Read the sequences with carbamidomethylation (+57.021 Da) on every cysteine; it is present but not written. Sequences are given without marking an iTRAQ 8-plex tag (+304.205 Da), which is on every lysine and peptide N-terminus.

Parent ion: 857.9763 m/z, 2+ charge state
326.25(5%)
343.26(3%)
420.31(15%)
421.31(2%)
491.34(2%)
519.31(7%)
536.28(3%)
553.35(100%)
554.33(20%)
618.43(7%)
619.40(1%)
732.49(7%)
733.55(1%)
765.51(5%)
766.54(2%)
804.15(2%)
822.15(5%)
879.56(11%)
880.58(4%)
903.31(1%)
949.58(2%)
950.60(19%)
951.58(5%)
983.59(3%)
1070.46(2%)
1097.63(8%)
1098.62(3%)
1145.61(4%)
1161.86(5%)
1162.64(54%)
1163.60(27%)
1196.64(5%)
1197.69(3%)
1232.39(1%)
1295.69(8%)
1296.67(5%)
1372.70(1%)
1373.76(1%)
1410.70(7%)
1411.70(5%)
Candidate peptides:
- DVVNFAPDPLPAR	near certain
Mods: only the fixed ones
Calculated mass: 1713.9357 Da
Precursor error: +1.4 ppm
Explained intensity: 92%
Cleavages seen: 8 of 12
From protein: Cytosolic endo-beta-N-acetylglucosaminidase (Engase, A6HL61)
Position in protein: 51-63
Labelled peaks: y3 at 343.26, y5 at 553.35, y7 at 765.51, y9 at 983.59, y10 at 1097.63, y11 at 1196.64, y12 at 1295.69, b1 at 420.31, b2 at 519.31, b3 at 618.43, b4 at 732.49, b5 at 879.56, b6 at 950.60, b8 at 1162.64, b10 at 1372.70, y3-NH3 at 326.25, y5-NH3 at 536.28, b8-NH3 at 1145.61, a2 at 491.34, b1 iso1 at 421.31, y5 iso1 at 554.33, b3 iso1 at 619.40, b4 iso1 at 733.55, y7 iso1 at 766.54, b5 iso1 at 880.58, b6 iso1 at 951.58, y10 iso1 at 1098.62, b8 iso1 at 1163.60, y11 iso1 at 1197.69, y12 iso1 at 1296.67, b10 iso1 at 1373.76

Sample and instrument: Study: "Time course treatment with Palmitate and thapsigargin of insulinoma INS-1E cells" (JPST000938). The analysed material came from Rattus rattus. Experimental condition: material: INS-1E insulinoma cells; strain: INS-1E. Enzymatic digestion was performed using trypsin. Precursors were fragmented using CID; instrument: LTQ Orbitrap Velos. Fragment m/z values are accurate only to about 0.5.